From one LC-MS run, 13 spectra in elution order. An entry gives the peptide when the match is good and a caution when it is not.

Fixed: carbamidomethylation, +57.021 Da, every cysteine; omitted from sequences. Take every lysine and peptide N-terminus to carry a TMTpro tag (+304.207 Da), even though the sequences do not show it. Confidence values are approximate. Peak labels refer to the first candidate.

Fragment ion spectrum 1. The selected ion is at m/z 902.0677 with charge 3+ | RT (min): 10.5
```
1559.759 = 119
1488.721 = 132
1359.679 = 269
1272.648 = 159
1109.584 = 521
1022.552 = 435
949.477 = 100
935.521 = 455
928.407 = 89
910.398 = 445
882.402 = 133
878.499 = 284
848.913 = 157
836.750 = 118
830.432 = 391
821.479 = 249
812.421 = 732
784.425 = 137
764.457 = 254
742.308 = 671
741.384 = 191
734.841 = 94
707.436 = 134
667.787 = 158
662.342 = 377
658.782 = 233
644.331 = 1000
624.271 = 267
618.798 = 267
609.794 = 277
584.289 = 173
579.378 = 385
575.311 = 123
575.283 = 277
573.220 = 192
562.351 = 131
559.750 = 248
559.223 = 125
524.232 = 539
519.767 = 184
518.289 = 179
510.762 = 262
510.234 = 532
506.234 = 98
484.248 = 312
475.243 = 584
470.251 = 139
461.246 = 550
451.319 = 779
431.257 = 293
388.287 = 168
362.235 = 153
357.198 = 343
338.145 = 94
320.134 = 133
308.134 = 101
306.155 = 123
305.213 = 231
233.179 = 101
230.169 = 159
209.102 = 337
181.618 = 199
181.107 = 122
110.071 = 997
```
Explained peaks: 451.319 [y1 +K]; 579.378 [y2 +Q]; 707.436 [y3 +Q]; 764.457 [y4 +G]; 821.479 [y5 +G]; 878.499 [y6 +G]; 935.521 [y7 +G]; 1022.552 [y8 +S]; 1109.584 [y9 +S]; 1272.648 [y10 +Y]; 1359.679 [y11 +S]; 1488.721 [y12 +E]; 1559.759 [y13 +A]; 848.913 [y14^2 +H]; 362.235 [b1 +G]; 573.220 [b8^2]; 562.351 [y2-NH3]; 431.257 [b2-H3PO4]; 518.289 [b3-H3PO4]; 575.311 [b4-H3PO4]; 742.308 [b5-H3PO4]; 910.398 [b7-H3PO4]; 524.232 [b8-H3PO4^2]; 559.750 [b9-H3PO4^2]; 624.271 [b10-H3PO4^2]; 667.787 [b11-H3PO4^2]; 181.107 [int AH-CO]; 209.102 [int AH]; 306.155 [int PAH]; 320.134 [int HAE-H2O]; 338.145 [int HAE]; 506.234 [int PAHAE]; 110.071 [imm. H]; 305.213 [cleaved tag]
Candidates, best first:
1. GS(+79.97)SGS(+79.97)PAHAESYSSGGGGQQK (confidence 0.75)
2. GSS(+79.97)GS(+79.97)PAHAESYSSGGGGQQK (confidence 0.25)

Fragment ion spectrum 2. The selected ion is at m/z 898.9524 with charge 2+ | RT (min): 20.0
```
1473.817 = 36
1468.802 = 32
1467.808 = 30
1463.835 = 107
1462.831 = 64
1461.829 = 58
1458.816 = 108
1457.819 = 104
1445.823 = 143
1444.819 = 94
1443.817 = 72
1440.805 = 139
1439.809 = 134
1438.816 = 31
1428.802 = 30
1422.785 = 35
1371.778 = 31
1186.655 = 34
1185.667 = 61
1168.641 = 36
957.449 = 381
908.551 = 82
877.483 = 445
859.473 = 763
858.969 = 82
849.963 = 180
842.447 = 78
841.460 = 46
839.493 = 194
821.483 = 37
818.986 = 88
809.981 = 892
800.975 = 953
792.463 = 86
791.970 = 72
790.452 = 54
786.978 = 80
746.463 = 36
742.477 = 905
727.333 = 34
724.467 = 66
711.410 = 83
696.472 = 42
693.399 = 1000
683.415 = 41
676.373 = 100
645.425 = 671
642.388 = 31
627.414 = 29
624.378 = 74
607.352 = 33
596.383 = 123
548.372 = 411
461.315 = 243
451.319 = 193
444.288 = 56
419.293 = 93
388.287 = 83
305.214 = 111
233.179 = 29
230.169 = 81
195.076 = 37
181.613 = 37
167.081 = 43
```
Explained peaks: 451.319 [y1 +K]; 548.372 [y2 +P]; 645.425 [y3 +P]; 742.477 [y4 +P]; 461.315 [b1 +R]; 624.378 [b2 +Y]; 627.414 [y3-H2O]; 724.467 [y4-H2O]; 908.551 [y6-H3PO4]; 607.352 [b2-NH3]; 693.399 [b3-H3PO4]; 790.452 [b4-H3PO4]; 957.449 [b5-H3PO4]; 596.383 [a2]; 849.963 [prec-H3PO4^2]; 305.214 [cleaved tag]
Candidates, best first:
1. RYS(+79.97)PS(+79.97)PPPK (confidence 0.99)

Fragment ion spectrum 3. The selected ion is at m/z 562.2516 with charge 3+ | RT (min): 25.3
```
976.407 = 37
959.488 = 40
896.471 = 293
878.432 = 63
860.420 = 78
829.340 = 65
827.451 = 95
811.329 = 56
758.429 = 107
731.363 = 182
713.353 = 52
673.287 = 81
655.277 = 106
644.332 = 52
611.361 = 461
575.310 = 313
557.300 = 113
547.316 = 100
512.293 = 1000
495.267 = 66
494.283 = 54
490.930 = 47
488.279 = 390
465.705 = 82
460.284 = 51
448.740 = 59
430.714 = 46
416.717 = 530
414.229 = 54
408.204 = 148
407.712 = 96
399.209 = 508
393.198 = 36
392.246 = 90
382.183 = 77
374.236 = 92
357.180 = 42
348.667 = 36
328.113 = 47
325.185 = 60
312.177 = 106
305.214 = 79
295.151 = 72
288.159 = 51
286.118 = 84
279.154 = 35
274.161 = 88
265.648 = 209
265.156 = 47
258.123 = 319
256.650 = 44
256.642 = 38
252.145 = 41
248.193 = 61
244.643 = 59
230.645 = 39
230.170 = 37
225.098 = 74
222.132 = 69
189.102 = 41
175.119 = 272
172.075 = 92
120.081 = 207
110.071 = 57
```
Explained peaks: 175.119 [y1 +R]; 312.177 [y2 +H]; 399.209 [y3 +S]; 512.293 [y4 +L]; 256.650 [y4^2]; 611.361 [y5 +V]; 758.429 [y6 +F]; 673.287 [b3 +S(+79.97)NS]; 295.151 [y2-NH3]; 382.183 [y3-NH3]; 494.283 [y4-H2O]; 495.267 [y4-NH3]; 827.451 [y7-H3PO4]; 414.229 [y7-H3PO4^2]; 488.279 [b2-H3PO4]; 575.310 [b3-H3PO4]; 655.277 [b3-H2O]; 829.340 [b5-H3PO4]; 976.407 [b6-H3PO4]; 225.098 [int SH]; 110.071 [imm. H]; 120.081 [imm. F]; 305.214 [cleaved tag]
Candidates, best first:
1. S(+79.97)NSSS(+79.97)FVLSHR (confidence 0.95)

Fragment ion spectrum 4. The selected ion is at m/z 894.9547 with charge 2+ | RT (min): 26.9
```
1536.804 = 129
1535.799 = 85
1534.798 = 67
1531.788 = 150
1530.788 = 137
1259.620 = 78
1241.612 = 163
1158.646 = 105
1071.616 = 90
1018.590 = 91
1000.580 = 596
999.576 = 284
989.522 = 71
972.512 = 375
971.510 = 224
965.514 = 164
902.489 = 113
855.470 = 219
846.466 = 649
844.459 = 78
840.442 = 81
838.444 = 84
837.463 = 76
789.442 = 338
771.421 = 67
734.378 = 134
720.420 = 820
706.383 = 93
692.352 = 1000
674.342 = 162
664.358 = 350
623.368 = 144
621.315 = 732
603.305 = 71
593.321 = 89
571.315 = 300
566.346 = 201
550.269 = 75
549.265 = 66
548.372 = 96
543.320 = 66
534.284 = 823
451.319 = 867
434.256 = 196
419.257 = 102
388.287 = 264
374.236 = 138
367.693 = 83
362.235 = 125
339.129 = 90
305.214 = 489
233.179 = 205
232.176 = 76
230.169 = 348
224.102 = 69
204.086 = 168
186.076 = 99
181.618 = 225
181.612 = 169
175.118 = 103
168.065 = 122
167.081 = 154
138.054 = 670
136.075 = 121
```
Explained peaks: 451.319 [y1 +K]; 566.346 [y2 +D]; 623.368 [y3 +G]; 720.420 [y4 +P]; 362.235 [b1 +G]; 419.257 [b2 +G]; 534.284 [b3 +D]; 621.315 [b4 +S]; 692.352 [b5 +A]; 902.489 [b7 +PL]; 789.442 [y5-H3PO4]; 999.576 [y7-H3PO4]; 603.305 [b4-H2O]; 674.342 [b5-H2O]; 971.510 [b8-H3PO4]; 593.321 [a4]; 664.358 [a5]; 305.214 [cleaved tag]
Candidates, best first:
1. GGDSAPLS(+79.97)PGDK (confidence 0.99)

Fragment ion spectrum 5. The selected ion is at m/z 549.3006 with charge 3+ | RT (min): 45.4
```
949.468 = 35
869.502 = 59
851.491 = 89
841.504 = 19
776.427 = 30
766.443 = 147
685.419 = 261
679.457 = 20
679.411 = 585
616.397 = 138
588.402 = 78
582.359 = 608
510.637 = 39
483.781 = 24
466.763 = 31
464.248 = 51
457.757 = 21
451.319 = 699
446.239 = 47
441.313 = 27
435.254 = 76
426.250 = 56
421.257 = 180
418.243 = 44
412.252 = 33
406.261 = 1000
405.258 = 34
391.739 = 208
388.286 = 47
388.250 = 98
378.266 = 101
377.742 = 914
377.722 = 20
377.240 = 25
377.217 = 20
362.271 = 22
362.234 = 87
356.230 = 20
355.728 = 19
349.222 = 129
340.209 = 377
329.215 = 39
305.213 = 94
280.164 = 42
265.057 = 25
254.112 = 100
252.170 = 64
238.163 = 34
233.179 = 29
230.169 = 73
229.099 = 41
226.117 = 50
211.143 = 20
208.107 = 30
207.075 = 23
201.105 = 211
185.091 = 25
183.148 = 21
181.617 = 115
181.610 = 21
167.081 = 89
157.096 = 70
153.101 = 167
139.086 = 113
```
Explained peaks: 451.319 [y1 +K]; 582.359 [y2 +M]; 679.411 [y3 +P]; 340.209 [y3^2]; 766.443 [y4 +S]; 406.261 [b1 +T]; 616.397 [b3 +PL]; 466.763 [y6-H3PO4^2]; 685.419 [b4-H3PO4]; 869.502 [b6-H3PO4]; 949.468 [b6-H2O]; 378.266 [a1]; 588.402 [a3]; 157.096 [int PS-CO]; 167.081 [int PS-H2O]; 183.148 [int PL-CO]; 185.091 [int PS]; 201.105 [int PM-CO]; 211.143 [int PL]; 229.099 [int PM]; 265.057 [int S(+79.97)P]; 305.213 [cleaved tag]
Candidates, best first:
1. TPLS(+79.97)PSPMK (confidence 0.99)

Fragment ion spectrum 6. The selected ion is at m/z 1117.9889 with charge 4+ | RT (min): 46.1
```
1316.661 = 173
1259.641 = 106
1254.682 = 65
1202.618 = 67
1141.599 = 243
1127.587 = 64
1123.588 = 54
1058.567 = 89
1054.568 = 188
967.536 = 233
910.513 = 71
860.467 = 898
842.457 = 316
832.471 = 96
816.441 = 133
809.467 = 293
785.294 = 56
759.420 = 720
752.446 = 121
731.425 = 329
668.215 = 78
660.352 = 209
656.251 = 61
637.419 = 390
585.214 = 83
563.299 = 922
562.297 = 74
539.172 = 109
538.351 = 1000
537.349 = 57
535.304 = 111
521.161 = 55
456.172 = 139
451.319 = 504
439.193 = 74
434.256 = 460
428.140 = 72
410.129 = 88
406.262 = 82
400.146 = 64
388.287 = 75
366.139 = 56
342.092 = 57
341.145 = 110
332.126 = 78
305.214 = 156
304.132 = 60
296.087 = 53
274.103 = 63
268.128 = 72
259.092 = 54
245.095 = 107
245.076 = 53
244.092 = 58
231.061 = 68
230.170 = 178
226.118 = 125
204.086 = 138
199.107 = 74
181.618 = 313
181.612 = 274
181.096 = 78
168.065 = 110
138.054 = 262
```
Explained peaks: 451.319 [y1 +K]; 538.351 [y2 +S]; 637.419 [y3 +V]; 752.446 [y4 +D]; 809.467 [y5 +G]; 910.513 [y6 +T]; 967.536 [y7 +G]; 1054.568 [y8 +S]; 1141.599 [y9 +S]; 1254.682 [y10 +L]; 434.256 [b1 +E]; 563.299 [b2 +E]; 660.352 [b3 +P]; 759.420 [b4 +V]; 860.467 [b5 +T]; 1058.567 [b7 +PT]; 1202.618 [b9 +SG]; 1259.641 [b10 +G]; 1316.661 [b11 +G]; 1123.588 [y9-H2O]; 562.297 [y9-H2O^2]; 842.457 [b5-H2O]; 1127.587 [b8-H2O]; 406.262 [a1]; 535.304 [a2]; 731.425 [a4]; 832.471 [a5]; 181.096 [int TP-H2O]; 199.107 [int TP]; 226.118 [int PQ]; 231.061 [int DD]; 244.092 [int QD]; 245.076 [int DE]; 245.095 [int PM(+15.99)]; 259.092 [int EE]; 274.103 [int TGD]; 341.145 [int PQD]; 456.172 [int PQDD]; 585.214 [int PQDDE]; 656.251 [int PQDDEA]; 305.214 [cleaved tag]
Candidates, best first:
1. EEPVTPTSGGGPM(+15.99)S(+79.97)PQDDEAEEESDNELSSGTGDVSK (confidence 0.85)
2. EEPVTPTSGGGPM(+15.99)SPQDDEAEEES(+79.97)DNELSSGTGDVSK (confidence 0.15)

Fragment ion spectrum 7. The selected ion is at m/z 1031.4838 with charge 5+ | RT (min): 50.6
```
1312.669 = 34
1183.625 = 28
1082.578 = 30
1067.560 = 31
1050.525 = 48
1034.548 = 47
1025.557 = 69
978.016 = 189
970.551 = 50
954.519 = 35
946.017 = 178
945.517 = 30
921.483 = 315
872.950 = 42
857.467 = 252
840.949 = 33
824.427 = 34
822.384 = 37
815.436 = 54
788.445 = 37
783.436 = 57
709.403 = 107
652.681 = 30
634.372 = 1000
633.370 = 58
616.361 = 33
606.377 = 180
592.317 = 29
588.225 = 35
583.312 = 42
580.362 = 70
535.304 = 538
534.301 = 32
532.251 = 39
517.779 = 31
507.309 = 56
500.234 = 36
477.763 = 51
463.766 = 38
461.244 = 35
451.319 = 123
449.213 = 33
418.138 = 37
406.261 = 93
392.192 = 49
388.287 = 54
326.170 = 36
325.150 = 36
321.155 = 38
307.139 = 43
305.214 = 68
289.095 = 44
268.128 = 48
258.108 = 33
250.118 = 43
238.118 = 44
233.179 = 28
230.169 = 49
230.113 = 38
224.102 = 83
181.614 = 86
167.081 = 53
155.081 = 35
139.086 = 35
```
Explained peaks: 451.319 [y1 +K]; 580.362 [y2 +E]; 709.403 [y3 +E]; 824.427 [y4 +D]; 921.483 [y5 +P]; 461.244 [y5^2]; 1050.525 [y6 +E]; 815.436 [y8^2 +M(+15.99)K]; 872.950 [y9^2 +D]; 978.016 [y11^2 +PL]; 406.261 [b1 +T]; 535.304 [b2 +E]; 634.372 [b3 +V]; 788.445 [b5 +PG]; 783.436 [y8-CH4SO^2]; 840.949 [y9-CH4SO^2]; 946.017 [y11-CH4SO^2]; 616.361 [b3-H2O]; 857.467 [b6-H3PO4]; 954.519 [b7-H3PO4]; 1025.557 [b8-H3PO4]; 1082.578 [b9-H3PO4]; 1183.625 [b10-H3PO4]; 1312.669 [b11-H3PO4]; 507.309 [a2]; 606.377 [a3]; 155.081 [int PG]; 230.113 [int TQ]; 258.108 [int QE]; 289.095 [int CQ]; 326.170 [int EVP]; 418.138 [int CQE]; 500.234 [int PSTVD]; 1034.548 [int PLDM(+15.99)KE]; 305.214 [cleaved tag]
Candidates, best first:
1. TEVPGS(+79.97)PAGTEGNCQEATGPSTVDTQNEPLDM(+15.99)KEPDEEK (confidence 0.99)

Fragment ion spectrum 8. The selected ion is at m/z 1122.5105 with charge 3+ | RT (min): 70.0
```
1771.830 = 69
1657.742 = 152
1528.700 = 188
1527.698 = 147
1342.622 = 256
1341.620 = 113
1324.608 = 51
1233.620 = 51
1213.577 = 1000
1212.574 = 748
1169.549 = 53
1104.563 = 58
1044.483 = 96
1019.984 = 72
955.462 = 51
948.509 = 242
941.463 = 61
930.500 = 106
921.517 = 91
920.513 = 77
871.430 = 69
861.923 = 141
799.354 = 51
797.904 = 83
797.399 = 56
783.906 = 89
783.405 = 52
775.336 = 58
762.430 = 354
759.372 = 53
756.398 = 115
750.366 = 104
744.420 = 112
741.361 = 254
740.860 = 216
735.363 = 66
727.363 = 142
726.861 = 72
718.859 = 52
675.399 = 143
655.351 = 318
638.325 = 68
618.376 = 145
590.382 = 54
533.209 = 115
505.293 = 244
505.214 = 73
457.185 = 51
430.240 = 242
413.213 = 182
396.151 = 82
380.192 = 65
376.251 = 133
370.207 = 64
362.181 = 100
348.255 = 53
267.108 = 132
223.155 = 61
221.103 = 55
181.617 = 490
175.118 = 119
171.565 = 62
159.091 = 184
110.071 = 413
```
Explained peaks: 175.118 [y1 +R]; 430.240 [y4 +PSA]; 655.351 [y6 +PQ]; 756.398 [y7 +T]; 1044.483 [y9 +CQ]; 1212.574 [y11 +PA]; 1341.620 [y12 +E]; 1527.698 [y13 +W]; 376.251 [b1 +A]; 505.293 [b2 +E]; 618.376 [b3 +L]; 675.399 [b4 +G]; 762.430 [b5 +S]; 948.509 [b6 +W]; 413.213 [y4-NH3]; 638.325 [y6-NH3]; 744.420 [b5-H2O]; 930.500 [b6-H2O]; 1104.563 [b8-H3PO4]; 348.255 [a1]; 590.382 [a3]; 920.513 [a6]; 267.108 [int EH]; 362.181 [int EHL-H2O]; 380.192 [int EHL]; 457.185 [int PACQ]; 110.071 [imm. H]; 159.091 [imm. W]; 921.517 [a6 13C]; 1213.577 [y11 13C]; 1528.700 [y13 13C]
Candidates, best first:
1. AELGSWSS(+79.97)QEHLEWEPACQTPQPSAR (confidence 0.55)
2. AELGSWS(+79.97)SQEHLEWEPACQTPQPSAR (confidence 0.40)

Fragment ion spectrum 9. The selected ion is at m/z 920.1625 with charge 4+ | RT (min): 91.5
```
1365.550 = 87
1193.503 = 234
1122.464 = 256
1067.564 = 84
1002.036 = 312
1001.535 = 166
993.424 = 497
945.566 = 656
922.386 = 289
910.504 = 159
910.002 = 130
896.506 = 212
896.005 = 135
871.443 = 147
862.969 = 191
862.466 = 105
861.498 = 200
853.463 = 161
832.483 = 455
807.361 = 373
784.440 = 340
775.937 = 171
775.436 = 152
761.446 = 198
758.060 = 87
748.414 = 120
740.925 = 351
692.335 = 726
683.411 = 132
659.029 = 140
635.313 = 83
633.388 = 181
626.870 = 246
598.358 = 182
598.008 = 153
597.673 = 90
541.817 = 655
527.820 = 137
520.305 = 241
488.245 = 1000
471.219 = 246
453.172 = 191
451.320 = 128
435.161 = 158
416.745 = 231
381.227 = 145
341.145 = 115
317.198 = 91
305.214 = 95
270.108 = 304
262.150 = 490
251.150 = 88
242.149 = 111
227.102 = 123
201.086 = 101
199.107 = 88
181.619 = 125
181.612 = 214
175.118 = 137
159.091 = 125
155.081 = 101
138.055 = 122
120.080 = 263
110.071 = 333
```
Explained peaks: 175.118 [y1 +R]; 262.150 [y2 +S]; 488.245 [y4 +PE]; 635.313 [y5 +F]; 692.335 [y6 +G]; 807.361 [y7 +D]; 922.386 [y8 +D]; 993.424 [y9 +A]; 1122.464 [y10 +E]; 1193.503 [y11 +A]; 1365.550 [y13 +GD]; 520.305 [b2 +SQ]; 633.388 [b3 +L]; 761.446 [b4 +Q]; 832.483 [b5 +A]; 945.566 [b6 +L]; 541.817 [b7^2 +H]; 598.358 [b8^2 +I]; 626.870 [b9^2 +G]; 683.411 [b10^2 +L]; 740.925 [b11^2 +D]; 784.440 [b12^2 +S]; 471.219 [y4-NH3]; 775.436 [b12-H2O^2]; 862.466 [b14-H3PO4^2]; 155.081 [int GP]; 199.107 [int PE-CO]; 201.086 [int AE]; 227.102 [int PE]; 242.149 [int QL]; 251.150 [int LH]; 270.108 [int PGD]; 341.145 [int PGDA]; 110.071 [imm. H]; 120.080 [imm. F]; 305.214 [cleaved tag]; 775.937 [b12-H2O^2 13C]; 862.969 [b14-H3PO4^2 13C]
Candidates, best first:
1. SQLQALHIGLDSSS(+79.97)IGS(+79.97)GPGDAEADDGFPESR (confidence 0.35)
2. SQLQALHIGLDSS(+79.97)SIGS(+79.97)GPGDAEADDGFPESR (confidence 0.30)
3. SQLQALHIGLDS(+79.97)SSIGS(+79.97)GPGDAEADDGFPESR (confidence 0.25)

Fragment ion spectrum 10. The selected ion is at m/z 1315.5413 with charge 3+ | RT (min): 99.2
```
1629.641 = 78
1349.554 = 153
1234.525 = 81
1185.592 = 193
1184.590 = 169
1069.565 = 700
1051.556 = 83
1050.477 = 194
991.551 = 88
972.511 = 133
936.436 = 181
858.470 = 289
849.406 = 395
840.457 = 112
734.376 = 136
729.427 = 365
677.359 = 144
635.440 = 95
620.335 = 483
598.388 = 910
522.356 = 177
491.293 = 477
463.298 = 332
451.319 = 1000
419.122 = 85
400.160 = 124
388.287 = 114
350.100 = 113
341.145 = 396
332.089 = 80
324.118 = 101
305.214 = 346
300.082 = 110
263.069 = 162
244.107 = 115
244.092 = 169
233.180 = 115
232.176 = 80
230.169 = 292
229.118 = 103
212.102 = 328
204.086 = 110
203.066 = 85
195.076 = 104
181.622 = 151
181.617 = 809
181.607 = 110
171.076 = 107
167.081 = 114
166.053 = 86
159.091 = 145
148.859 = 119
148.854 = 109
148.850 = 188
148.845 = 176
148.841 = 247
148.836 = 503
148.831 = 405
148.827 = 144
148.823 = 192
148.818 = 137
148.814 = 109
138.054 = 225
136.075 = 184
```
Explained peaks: 451.319 [y1 +K]; 598.388 [y2 +F]; 729.427 [y3 +M]; 858.470 [y4 +E]; 972.511 [y5 +N]; 1069.565 [y6 +P]; 1184.590 [y7 +D]; 491.293 [b1 +W]; 620.335 [b2 +E]; 677.359 [b3 +G]; 734.376 [b4 +G]; 849.406 [b5 +D]; 936.436 [b6 +S]; 1050.477 [b7 +N]; 840.457 [y4-H2O]; 1051.556 [y6-H2O]; 1234.525 [b9-H3PO4]; 1349.554 [b10-H3PO4]; 463.298 [a1]; 203.066 [int DS]; 212.102 [int PN]; 229.118 [int DL]; 244.092 [int NE]; 244.107 [int GW]; 263.069 [int DM(+15.99)]; 332.089 [int SDM(+15.99)-H2O]; 341.145 [int PNE]; 350.100 [int SDM(+15.99)]; 136.075 [imm. Y]; 159.091 [imm. W]; 305.214 [cleaved tag]; 1185.592 [y7 13C]
Candidates, best first:
1. WEGGDSNS(+79.97)DDYDLESDM(+15.99)SNGWDPNEMFK (confidence 0.90)

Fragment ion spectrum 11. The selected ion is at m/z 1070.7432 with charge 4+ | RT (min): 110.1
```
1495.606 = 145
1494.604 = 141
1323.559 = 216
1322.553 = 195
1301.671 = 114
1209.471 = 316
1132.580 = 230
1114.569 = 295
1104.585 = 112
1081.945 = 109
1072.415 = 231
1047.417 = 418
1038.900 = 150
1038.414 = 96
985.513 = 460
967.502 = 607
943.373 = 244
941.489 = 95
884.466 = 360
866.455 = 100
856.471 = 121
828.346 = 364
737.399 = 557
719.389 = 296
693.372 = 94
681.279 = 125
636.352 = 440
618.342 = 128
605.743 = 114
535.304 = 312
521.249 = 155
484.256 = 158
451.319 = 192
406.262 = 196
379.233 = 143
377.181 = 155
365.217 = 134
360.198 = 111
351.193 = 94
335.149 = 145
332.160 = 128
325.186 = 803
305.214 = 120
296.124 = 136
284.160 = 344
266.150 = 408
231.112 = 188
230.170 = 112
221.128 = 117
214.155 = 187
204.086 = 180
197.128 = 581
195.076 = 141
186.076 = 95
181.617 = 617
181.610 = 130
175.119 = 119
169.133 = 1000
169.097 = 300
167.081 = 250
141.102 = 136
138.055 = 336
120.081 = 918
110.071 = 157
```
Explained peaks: 175.119 [y1 +R]; 335.149 [y2 +C]; 521.249 [y4 +SV]; 681.279 [y5 +C]; 828.346 [y6 +F]; 943.373 [y7 +D]; 1072.415 [y8 +E]; 1209.471 [y9 +H]; 1322.553 [y10 +I]; 1494.604 [y12 +GD]; 406.262 [b1 +T]; 535.304 [b2 +E]; 636.352 [b3 +T]; 737.399 [b4 +T]; 884.466 [b5 +F]; 985.513 [b6 +T]; 1132.580 [b7 +F]; 618.342 [b3-H2O]; 719.389 [b4-H2O]; 866.455 [b5-H2O]; 967.502 [b6-H2O]; 1114.569 [b7-H2O]; 856.471 [a5]; 1104.585 [a7]; 141.102 [int PA-CO]; 169.097 [int PA]; 169.133 [int PV-CO]; 197.128 [int PV]; 266.150 [int PAP]; 284.160 [int PVS]; 325.186 [int PVQ]; 365.217 [int PAPV]; 110.071 [imm. H]; 120.081 [imm. F]; 305.214 [cleaved tag]; 1323.559 [y10 13C]; 1495.606 [y12 13C]
Candidates, best first:
1. TETTFTFPAPVQPVSLPS(+79.97)PTSTDGDIHEDFCSVCR (confidence 0.50)
2. TETTFTFPAPVQPVS(+79.97)LPSPTSTDGDIHEDFCSVCR (confidence 0.15)
3. TETTFTFPAPVQPVSLPSPTS(+79.97)TDGDIHEDFCSVCR (confidence 0.15)
4. TETTFTFPAPVQPVSLPSPT(+79.97)STDGDIHEDFCSVCR (confidence 0.10)

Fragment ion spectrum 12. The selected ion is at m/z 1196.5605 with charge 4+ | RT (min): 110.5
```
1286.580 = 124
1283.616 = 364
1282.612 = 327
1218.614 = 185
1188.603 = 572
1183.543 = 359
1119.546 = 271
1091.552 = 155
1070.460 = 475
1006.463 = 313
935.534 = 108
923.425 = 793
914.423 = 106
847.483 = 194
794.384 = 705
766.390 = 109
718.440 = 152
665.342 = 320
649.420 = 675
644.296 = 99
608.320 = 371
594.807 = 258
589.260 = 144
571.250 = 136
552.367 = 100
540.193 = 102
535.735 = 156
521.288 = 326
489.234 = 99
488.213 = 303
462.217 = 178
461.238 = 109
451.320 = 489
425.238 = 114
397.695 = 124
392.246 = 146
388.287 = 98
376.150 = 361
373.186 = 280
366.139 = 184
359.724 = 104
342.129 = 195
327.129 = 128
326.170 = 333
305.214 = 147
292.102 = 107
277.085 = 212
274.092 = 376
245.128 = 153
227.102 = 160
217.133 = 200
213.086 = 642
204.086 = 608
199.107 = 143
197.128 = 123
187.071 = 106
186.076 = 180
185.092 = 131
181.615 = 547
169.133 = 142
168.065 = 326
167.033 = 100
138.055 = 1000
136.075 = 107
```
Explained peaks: 451.320 [y1 +K]; 552.367 [y2 +T]; 649.420 [y3 +P]; 1286.580 [y8]; 392.246 [b1 +S]; 521.288 [b2 +E]; 608.320 [b3 +S]; 665.342 [b4 +G]; 794.384 [b5 +E]; 923.425 [b6 +E]; 1070.460 [b7 +M(+15.99)]; 1183.543 [b8 +L]; 1282.612 [b9 +V]; 718.440 [y4-H3PO4]; 359.724 [y4-H3PO4^2]; 847.483 [y5-H3PO4]; 1091.552 [y7-H3PO4]; 1188.603 [y8-H3PO4]; 594.807 [y8-H3PO4^2]; 1006.463 [b7-CH4SO]; 1119.546 [b8-CH4SO]; 1218.614 [b9-CH4SO]; 766.390 [a5]; 169.133 [int VP-CO]; 185.092 [int PD-CO]; 187.071 [int GE]; 197.128 [int VP]; 199.107 [int TP]; 213.086 [int PD]; 217.133 [int PF-CO]; 227.102 [int PE]; 245.128 [int PF]; 277.085 [int EM(+15.99)]; 326.170 [int PVE]; 342.129 [int PED]; 373.186 [int PFQ]; 376.150 [int PDY]; 425.238 [int PVEV]; 488.213 [int PFQD]; 489.234 [int EM(+15.99)LV]; 589.260 [int PFQDT]; 136.075 [imm. Y]; 305.214 [cleaved tag]; 1283.616 [b9 13C]
Candidates, best first:
1. SESGEEM(+15.99)LVPFQDTPVEVEQNTELPDYLPEDES(+79.97)PTK (confidence 0.90)

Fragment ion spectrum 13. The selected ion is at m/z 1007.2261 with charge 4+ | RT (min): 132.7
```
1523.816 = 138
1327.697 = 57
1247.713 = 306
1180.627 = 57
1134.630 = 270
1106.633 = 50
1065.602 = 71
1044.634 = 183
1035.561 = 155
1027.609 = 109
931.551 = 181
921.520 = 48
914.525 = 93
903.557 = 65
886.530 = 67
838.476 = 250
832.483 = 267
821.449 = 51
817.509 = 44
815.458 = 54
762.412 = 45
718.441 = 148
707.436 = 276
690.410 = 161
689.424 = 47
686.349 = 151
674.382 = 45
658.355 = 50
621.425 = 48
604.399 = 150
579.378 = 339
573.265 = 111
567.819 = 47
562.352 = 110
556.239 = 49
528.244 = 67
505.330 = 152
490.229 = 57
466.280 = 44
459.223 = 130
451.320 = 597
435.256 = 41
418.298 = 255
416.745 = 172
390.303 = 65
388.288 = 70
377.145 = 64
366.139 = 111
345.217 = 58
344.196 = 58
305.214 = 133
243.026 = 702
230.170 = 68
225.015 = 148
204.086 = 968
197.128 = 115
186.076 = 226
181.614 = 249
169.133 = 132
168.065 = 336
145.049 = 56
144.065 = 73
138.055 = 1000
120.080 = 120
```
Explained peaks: 674.382 [y6]; 718.441 [b4]; 817.509 [b5 +V]; 1044.634 [b7 +VQ]; 1027.609 [b7-NH3]; 120.080 [imm. F]; 305.214 [cleaved tag]
Candidates, best first:
1. QVVSVVQDEEVGLPFEAS(+79.97)PES(+79.97)PPPASPDGVTEIR (confidence 0.25)
2. QVVSVVQDEEVGLPFEASPES(+79.97)PPPAS(+79.97)PDGVTEIR (confidence 0.20)
3. PILQGFRTFARDGGCCGGDGNNPNCCM(+15.99)NQK (confidence 0.15)
4. QVVSVVQDEEVGLPFEAS(+79.97)PESPPPAS(+79.97)PDGVTEIR (confidence 0.15)
5. another sequence or form (confidence 0.25)

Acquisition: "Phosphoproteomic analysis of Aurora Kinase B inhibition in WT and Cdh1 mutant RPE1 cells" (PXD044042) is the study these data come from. Source organism: Homo sapiens. The enzyme used for digestion was trypsin. Run on Orbitrap Eclipse, fragmented with HCD.